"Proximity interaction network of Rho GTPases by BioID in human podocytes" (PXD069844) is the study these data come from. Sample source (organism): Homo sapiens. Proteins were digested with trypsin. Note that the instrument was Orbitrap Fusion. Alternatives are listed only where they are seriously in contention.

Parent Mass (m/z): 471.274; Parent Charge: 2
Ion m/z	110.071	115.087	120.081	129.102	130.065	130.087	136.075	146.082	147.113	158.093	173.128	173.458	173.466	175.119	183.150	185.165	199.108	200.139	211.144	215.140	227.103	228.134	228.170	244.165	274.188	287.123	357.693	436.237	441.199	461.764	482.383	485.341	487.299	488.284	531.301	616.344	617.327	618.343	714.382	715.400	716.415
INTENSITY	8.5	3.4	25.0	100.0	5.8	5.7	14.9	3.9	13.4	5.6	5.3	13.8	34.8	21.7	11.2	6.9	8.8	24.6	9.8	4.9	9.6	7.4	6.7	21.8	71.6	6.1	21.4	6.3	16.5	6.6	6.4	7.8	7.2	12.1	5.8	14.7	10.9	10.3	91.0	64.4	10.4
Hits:
* KVPEVDVR [99%]
Mods: none; Formula: C41H72N12O13; Matched intensity: 36%; Cleavages seen: 5 of 7; Protein: Neuroblast differentiation-associated protein AHNAK (AHNAK, Q09666); Residues: 599-606; Taxon: Homo sapiens; Cleavage: one end was not made by the enzyme
What each peak is: 714.38 y6; 274.19 y2; 175.12 y1; 357.69 y6++; 441.20 internal PEVD; 488.28 y4; 617.33 y5; 211.14 b2-NH3; 228.17 b2; 158.09 y1-NH3